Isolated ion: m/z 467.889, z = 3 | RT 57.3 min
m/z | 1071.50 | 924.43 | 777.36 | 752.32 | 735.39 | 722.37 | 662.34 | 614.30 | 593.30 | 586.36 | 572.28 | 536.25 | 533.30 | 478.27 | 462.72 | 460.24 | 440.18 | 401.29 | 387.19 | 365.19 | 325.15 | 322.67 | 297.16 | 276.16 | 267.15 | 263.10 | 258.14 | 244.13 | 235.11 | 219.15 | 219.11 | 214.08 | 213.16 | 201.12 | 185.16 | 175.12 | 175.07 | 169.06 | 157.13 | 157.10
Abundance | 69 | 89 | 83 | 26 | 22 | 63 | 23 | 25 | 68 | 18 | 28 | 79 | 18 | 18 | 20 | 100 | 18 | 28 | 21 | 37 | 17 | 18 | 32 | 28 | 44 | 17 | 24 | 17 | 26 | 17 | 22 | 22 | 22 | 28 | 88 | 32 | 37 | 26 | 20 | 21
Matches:
  SSGVFFDEKEEK - 99%
Formula: C62H92N14O23
Monoisotopic mass: 1400.6460 Da
Share of listed intensity explained: 48%
Backbone bonds with an ion: 7 of 11
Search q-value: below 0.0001
Organism: Aquifex aeolicus
Measured neutral mass: 1400.645 Da
Order not shown by the fragments: G3-V4, K9-E10, E11-K12
Fragment matches: y2 +EK at 276.16, y4 +KE at 533.30, y4^2 at 267.15, y5 +E at 662.34, y6 +D at 777.36, y7 +F at 924.43, y7^2 at 462.72, y8 +F at 1071.50, y8^2 at 536.25, y10^2 +GV at 614.30, b2 +SS at 175.07, y2-H2O at 258.14, y3-H2O at 387.19, y5-H2O^2 at 322.67, b3-H2O at 214.08, internal-GV at 157.10, internal-FD-CO at 235.11, internal-SGV at 244.13, internal-FD at 263.10

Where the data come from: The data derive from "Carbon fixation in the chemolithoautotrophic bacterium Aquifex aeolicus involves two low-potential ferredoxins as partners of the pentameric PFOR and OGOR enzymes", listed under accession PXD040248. The analysed material came from Aquifex aeolicus. The peptides result from digestion with trypsin. Measured on Q Exactive (HCD).